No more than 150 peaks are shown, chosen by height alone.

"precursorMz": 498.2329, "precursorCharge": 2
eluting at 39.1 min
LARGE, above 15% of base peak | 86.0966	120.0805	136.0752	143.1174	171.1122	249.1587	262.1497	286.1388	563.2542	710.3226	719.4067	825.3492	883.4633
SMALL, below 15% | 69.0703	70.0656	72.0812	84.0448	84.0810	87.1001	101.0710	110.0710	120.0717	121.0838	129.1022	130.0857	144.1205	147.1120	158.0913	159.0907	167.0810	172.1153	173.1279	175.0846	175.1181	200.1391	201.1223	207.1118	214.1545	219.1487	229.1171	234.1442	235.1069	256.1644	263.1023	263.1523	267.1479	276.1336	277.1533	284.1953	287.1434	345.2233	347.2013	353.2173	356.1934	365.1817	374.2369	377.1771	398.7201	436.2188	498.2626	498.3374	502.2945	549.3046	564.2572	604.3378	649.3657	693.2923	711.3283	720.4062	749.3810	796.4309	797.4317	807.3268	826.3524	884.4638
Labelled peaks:
  175.1181 y1 +R
  262.1497 y2 +S
  377.1771 y3 +D
  563.2542 y4 +W
  710.3226 y5 +F
  825.3492 y6 +D
  171.1122 b2 +GI
  286.1388 b3 +D
  158.0913 y1-NH3
  693.2923 y5-NH3
  143.1174 a2
  201.1223 internal ID-CO
  229.1171 internal ID
  235.1069 internal DF-CO
  263.1023 internal DF
  86.0966 imm L/I
  120.0805 imm F
  159.0907 imm W
  87.1001 imm L/I isotope
  121.0838 imm F isotope
  144.1205 a2 isotope
  172.1153 b2 isotope
  263.1523 y2 isotope
  287.1434 b3 isotope
  564.2572 y4 isotope
  711.3283 y5 isotope
  826.3524 y6 isotope
Ranking:
- GIDFWDSR (confidence 99%)
Theoretical neutral mass: 994.4508 Da
Precursor mass error: +0.4 ppm
Intensity explained: 68%
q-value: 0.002
Measured neutral mass: 994.451 Da
Residues the ladder does not order: G1-I2

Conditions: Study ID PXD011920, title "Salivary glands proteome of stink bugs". Experimental condition: material: salivary glands (mature females); extract: soluble protein, trypsin digest. Proteins were cut into peptides with trypsin. The spectra were recorded on Q Exactive Plus.